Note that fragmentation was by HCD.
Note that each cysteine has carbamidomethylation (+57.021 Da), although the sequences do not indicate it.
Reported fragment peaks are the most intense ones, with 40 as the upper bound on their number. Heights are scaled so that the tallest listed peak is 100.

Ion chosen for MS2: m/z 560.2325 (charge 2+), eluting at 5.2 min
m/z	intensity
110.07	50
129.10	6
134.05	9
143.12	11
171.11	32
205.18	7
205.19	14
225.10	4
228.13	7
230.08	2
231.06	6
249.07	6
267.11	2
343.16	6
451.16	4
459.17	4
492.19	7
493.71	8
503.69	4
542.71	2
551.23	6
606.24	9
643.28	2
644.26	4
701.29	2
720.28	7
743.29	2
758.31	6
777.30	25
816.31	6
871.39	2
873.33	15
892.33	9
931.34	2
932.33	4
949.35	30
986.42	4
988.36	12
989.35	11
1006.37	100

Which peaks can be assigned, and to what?
| m/z | ion |
|---|---|
| 134.05 | y1 |
| 249.07 | y2 |
| 492.19 | y4 |
| 606.24 | y5 |
| 720.28 | y6 |
| 777.30 | y7 |
| 892.33 | y8 |
| 949.35 | y9 |
| 1006.37 | y10 |
| 503.69 | y10^2 |
| 171.11 | b2 |
| 228.13 | b3 |
| 343.16 | b4 |
| 871.39 | b9 |
| 986.42 | b10 |
| 493.71 | b10^2 |
| 231.06 | y2-H2O |
| 931.34 | y9-H2O |
| 932.33 | y9-NH3 |
| 988.36 | y10-H2O |
| 989.35 | y10-NH3 |
| 143.12 | a2 |
| 551.23 | precursor-H2O^2 |
| 230.08 | int(GGD) |

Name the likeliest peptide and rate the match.
IGGDGNNKDDD
Probability correct: 99%